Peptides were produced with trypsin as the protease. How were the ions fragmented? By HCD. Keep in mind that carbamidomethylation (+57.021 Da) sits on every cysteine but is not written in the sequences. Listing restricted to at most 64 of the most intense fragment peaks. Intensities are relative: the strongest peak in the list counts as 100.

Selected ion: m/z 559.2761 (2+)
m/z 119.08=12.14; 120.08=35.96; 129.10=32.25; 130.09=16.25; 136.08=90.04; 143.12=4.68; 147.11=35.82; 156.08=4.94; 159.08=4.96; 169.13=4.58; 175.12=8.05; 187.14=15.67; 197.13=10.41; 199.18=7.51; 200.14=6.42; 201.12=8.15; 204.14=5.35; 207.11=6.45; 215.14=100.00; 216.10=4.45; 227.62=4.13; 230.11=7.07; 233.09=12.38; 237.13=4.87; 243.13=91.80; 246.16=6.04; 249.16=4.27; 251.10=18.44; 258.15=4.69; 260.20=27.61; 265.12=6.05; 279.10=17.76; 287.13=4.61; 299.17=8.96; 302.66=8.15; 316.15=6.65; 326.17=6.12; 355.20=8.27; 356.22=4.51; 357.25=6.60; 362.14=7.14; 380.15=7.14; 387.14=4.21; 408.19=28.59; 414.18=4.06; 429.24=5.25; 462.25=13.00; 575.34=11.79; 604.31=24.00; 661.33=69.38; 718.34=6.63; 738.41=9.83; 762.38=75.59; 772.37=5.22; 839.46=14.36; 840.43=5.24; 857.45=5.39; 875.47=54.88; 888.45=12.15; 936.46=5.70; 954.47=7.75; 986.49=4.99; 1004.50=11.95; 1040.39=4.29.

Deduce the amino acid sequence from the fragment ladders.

The precursor at m/z 559.2761 with charge 2+ has a neutral mass of 1116.538 Da.

In the y series, reading runs from the C-terminus and begins at water plus a proton (19.018):
y1 147.11: +128.09 = K
y2 260.20: +113.09 = L/I
y4 462.25: +202.05 = a gap that fits D + S (order open)
y5 575.34: +113.09 = L/I
y6 738.41: +163.07 = Y
y7 839.46: +101.05 = T
y8 954.47: +115.01 = D
From the last y ion to the whole peptide (MH+): 163.07 = Y

Series: b; read from: N-terminus; start: a proton (1.007):
b2 279.10: +278.09 = a gap that fits D + Y, or F + M, or M + M(+15.99) (order open)
b3 380.15: +101.05 = T

Sequence with mass gaps: YDTYL<gap 202.05>LK. L = Leu or Ile.

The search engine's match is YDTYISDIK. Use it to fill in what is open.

202.05 Da is SD, whose residues add up to 202.059.
Its calculated mass is 1116.534 Da, and the precursor gives 1116.538.

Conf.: firm, 99%
Fragment ions: 129.10 = y1-H2O, 130.09 = y1-NH3, 136.08 = Y immonium, 147.11 = y1, 251.10 = a2, 260.20 = y2, 279.10 = b2, 316.15 = int ISD, 362.14 = b3-H2O, 380.15 = b3, 429.24 = int ISDI, 462.25 = y4, 575.34 = y5, 738.41 = y6, 839.46 = y7, 936.46 = y8-H2O, 954.47 = y8